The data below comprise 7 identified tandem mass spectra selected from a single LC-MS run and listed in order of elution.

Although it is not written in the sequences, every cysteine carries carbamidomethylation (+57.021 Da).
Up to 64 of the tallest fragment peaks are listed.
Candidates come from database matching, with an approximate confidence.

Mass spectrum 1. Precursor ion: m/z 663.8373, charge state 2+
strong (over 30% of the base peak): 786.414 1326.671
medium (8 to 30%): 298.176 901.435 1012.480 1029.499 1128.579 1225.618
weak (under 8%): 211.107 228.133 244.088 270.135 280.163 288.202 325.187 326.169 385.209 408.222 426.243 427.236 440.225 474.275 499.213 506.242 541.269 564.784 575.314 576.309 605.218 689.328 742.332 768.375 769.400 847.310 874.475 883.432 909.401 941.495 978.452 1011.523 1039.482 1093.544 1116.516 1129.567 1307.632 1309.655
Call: TPVQDPNTGEIR (confidence 99%)
Calculated mass: 1325.6575 Da
Precursor mass error: +1.9 ppm
Share of listed intensity explained: 85%
Bond coverage: 8 of 11
Peaks accounted for:
786.41 → y7
1326.67 → prec
1029.50 → y9
901.44 → y8
1128.58 → y10
1225.62 → y11
1012.48 → y9-NH3
298.18 → b3
325.19 → PVQ internal
541.27 → b5
288.20 → y2
426.24 → b4
280.16 → b3-H2O
1039.48 → b10
564.78 → y10^2
474.28 → y4
506.24 → y9-H2O^2
575.31 → y5
228.13 → VQ internal
499.21 → PNTGE internal
883.43 → y8-H2O
408.22 → b4-H2O

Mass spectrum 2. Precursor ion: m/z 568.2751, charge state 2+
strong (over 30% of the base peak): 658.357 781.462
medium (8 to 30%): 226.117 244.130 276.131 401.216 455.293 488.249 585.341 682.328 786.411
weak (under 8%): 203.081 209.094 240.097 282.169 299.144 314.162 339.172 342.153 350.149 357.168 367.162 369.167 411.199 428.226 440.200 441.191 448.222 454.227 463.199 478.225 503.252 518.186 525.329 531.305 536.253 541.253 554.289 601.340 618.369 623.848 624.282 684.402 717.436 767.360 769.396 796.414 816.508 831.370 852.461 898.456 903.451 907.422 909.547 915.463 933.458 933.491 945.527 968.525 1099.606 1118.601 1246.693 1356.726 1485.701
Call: SDFQGISPER (confidence 99%)
Calculated mass: 1134.5306 Da
Precursor mass error: +4.5 ppm
Share of listed intensity explained: 27%
Bond coverage: 6 of 9
Peaks accounted for:
658.36 → y6
488.25 → y4
786.41 → y7
401.22 → y3
769.40 → y7-NH3
601.34 → y5
933.49 → y8
915.46 → y8-H2O
518.19 → b5-NH3

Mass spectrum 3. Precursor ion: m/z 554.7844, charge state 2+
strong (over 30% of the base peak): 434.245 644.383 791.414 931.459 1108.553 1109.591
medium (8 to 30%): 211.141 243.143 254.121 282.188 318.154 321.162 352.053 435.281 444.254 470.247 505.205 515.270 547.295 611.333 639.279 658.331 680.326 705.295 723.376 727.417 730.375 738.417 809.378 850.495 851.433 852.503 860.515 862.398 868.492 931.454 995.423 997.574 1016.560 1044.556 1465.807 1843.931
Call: LGM(ox)M(ox)PIWTK (confidence 90%)
Calculated mass: 1107.5457 Da
Precursor mass error: +7.7 ppm
Share of listed intensity explained: 35%
Bond coverage: 3 of 8
Peaks accounted for:
1108.55 → prec
644.38 → y5
791.41 → y6
434.25 → y3
727.42 → y6-CH4SO
318.15 → b3

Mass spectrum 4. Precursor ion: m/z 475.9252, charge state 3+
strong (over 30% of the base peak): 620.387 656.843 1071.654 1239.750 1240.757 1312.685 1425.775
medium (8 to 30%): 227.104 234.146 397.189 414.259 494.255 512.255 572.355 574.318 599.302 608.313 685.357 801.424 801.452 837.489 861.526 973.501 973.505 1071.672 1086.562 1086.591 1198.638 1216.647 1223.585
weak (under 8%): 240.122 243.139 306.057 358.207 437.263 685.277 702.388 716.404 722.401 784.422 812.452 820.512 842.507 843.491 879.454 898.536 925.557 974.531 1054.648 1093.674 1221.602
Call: IPELGDVQHYVR (confidence 99%)
Calculated mass: 1424.7412 Da
Precursor mass error: +8.8 ppm
Share of listed intensity explained: 29%
Bond coverage: 8 of 11
Peaks accounted for:
1312.69 → y11
656.84 → y11^2
1086.56 → y9
574.32 → y4
973.50 → y8
801.42 → y6
608.31 → y10^2
685.36 → y5-NH3
599.30 → y10-H2O^2
437.26 → y3
702.39 → y5
784.42 → y6-NH3

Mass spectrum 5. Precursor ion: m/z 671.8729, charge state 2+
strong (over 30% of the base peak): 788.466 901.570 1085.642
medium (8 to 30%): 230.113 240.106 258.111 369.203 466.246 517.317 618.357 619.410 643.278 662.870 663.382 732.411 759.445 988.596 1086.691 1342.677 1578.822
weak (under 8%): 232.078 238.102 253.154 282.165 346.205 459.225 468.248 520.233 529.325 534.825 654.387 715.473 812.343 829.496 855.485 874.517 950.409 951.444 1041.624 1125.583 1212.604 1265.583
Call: QEPSLGLTTAIGR (confidence 90%)
Calculated mass: 1341.7252 Da
Precursor mass error: +4.5 ppm
Share of listed intensity explained: 50%
Bond coverage: 6 of 12
Peaks accounted for:
1085.64 → y11
788.47 → y8
901.57 → y9
988.60 → y10
230.11 → a2
618.36 → y6
517.32 → y5
258.11 → b2
662.87 → prec-H2O^2

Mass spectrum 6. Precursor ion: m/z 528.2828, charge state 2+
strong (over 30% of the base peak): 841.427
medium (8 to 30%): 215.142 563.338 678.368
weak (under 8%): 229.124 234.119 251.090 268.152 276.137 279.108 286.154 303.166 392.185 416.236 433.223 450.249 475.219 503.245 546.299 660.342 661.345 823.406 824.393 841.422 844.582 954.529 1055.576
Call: TIYDIFQR (confidence 99%)
Calculated mass: 1054.5447 Da
Precursor mass error: +6.0 ppm
Share of listed intensity explained: 40%
Bond coverage: 5 of 7
Peaks accounted for:
563.34 → y4
678.37 → y5
215.14 → b2
450.25 → y3
392.19 → IYD internal
286.15 → y2-NH3
841.42 → y6
433.22 → y3-NH3
661.35 → y5-NH3
824.39 → y6-NH3
954.53 → y7
546.30 → y4-NH3
475.22 → b4-H2O
660.34 → y5-H2O
823.41 → y6-H2O

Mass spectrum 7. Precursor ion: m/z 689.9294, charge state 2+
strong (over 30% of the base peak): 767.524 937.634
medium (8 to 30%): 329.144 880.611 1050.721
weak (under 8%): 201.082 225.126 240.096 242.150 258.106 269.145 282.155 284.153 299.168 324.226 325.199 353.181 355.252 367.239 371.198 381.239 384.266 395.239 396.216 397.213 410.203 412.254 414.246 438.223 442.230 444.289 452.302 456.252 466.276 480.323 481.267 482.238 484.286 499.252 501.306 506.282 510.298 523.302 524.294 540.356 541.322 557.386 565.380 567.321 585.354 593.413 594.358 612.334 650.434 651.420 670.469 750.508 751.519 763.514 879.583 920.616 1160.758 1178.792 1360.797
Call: AEQLGLPILGVLR (confidence 99%)
Calculated mass: 1377.8344 Da
Precursor mass error: +7.1 ppm
Share of listed intensity explained: 69%
Bond coverage: 8 of 12
Peaks accounted for:
767.52 → y7
937.63 → y9
1050.72 → y10
329.14 → b3
880.61 → y8
1178.79 → y11
612.33 → b6
444.29 → y4
499.25 → b5
557.39 → y5
384.27 → y7^2
670.47 → y6
371.20 → EQL internal
442.23 → b4
480.32 → PILGV internal
593.41 → PILGVL internal
482.24 → b5-NH3
750.51 → y7-NH3
540.36 → y5-NH3
920.62 → y9-NH3

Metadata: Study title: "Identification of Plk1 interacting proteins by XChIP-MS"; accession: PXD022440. In terms of species, the sample is from Xenopus laevis. The study asks which chromatin-bound and nuclear proteins interact with Polo-like kinase 1 during unperturbed DNA replication in Xenopus egg extracts. Sperm nuclei replicated in extract for 15 or 60 minutes were cross-linked, their chromatin was sheared, and it was immunoprecipitated with anti-Plk1 or pre-immune control serum before shotgun proteomics. Recorded for this sample: material: chromatin immunoprecipitate from sperm nuclei replicated in egg extract; extract: formaldehyde cross-linked chromatin immunoprecipitation, in-gel tryptic digest. Digested with trypsin. The instrument used was TripleTOF 4600.